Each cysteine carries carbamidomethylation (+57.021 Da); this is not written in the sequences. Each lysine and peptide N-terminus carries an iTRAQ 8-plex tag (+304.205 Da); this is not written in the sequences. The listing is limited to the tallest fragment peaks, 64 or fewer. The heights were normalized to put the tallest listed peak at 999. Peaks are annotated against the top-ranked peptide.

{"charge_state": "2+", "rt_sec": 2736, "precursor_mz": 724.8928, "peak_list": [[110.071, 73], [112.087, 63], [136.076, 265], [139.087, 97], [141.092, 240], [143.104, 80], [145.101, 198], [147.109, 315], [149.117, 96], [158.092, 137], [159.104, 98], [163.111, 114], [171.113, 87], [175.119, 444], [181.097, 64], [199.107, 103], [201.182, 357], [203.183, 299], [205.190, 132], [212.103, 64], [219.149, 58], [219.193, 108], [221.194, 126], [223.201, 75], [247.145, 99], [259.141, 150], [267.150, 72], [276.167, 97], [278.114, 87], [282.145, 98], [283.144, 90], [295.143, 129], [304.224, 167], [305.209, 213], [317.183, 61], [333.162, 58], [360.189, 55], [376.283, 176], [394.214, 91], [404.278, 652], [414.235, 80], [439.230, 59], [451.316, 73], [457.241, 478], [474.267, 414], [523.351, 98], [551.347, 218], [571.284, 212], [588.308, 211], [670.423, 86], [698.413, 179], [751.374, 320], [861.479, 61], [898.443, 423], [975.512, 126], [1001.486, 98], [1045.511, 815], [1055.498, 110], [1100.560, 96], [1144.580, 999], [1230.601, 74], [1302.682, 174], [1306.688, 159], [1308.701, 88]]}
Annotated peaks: 1045.511 [y8] | 404.278 [b1] | 457.241 [y4-NH3] | 175.119 [y1] | 898.443 [y7] | 474.267 [y4] | 751.374 [y6] | 136.076 [immonium Y] | 551.347 [b2] | 571.284 [y5-NH3] | 588.308 [y5] | 698.413 [b3] | 376.283 [a1] | 259.141 [y2-NH3] | 158.092 [y1-NH3] | 295.143 [internal FF] | 975.512 [b5] | 199.107 [internal PT] | 523.351 [a2] | 276.167 [y2] | 278.114 [internal YN] | 171.113 [internal PT-CO] | 670.423 [a3] | 267.150 [internal FF-CO] | 181.097 [internal PT-H2O] | 212.103 [internal NP] | 112.087 [immonium R-NH3] | 861.479 [b4] | 360.189 [y3-NH3]
Likeliest peptide: VFFYNPTTR
Probability correct: 99%
Precursor mass error: -3.9 ppm
Explained intensity: 54%
Cleavages seen: 7 of 8
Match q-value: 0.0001
Precursor neutral mass: 1447.771 Da
Stretches of unproven order: P6-T7

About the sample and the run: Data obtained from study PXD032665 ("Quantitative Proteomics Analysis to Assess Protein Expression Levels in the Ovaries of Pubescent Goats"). This one is from Capra hircus. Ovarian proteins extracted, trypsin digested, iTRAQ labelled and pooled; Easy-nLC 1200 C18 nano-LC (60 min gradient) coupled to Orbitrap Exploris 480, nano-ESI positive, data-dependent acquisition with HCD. Experimental condition: strain: Anhui white goat; material: ovary; itraq mix: prepubertal and pubertal ovaries. Proteolysis: trypsin.